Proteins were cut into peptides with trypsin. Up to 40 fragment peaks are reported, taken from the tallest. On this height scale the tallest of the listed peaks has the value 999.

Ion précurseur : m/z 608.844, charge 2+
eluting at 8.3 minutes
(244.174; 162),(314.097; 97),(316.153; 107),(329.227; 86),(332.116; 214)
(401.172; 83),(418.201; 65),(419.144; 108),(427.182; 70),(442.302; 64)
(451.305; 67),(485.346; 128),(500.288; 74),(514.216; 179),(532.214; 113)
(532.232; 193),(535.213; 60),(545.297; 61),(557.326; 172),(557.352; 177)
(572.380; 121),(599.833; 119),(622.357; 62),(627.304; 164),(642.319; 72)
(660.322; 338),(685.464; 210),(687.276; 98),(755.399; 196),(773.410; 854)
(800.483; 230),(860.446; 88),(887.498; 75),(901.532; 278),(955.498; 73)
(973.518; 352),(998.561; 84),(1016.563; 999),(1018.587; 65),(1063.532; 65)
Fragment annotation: y4 at 485.346, y5 +S at 572.380, y6 +I at 685.464, y7 +D at 800.483, y8 +T at 901.532, y9 +D at 1016.563, b3 +SID at 316.153, b5 +TD at 532.232, b8 +ISK at 860.446, b9 +I at 973.518, y9-H2O at 998.561, b5-H2O at 514.216, b6-H2O at 627.304, b9-H2O at 955.498, precursor-H2O²⁺ at 599.833, internal ISKI at 442.302
Proposed sequence: SIDTDISKIPK
Confidence: almost certain
PTMs: none | Monoisotopic mass: 1215.6711 Da | Share of listed intensity explained: 50% | Bonds covered: 8 of 10 | Protein: Elongation factor 1-beta, putative (PBK173_000157100, A0A0Y9W1T1) | Position in protein: 147-157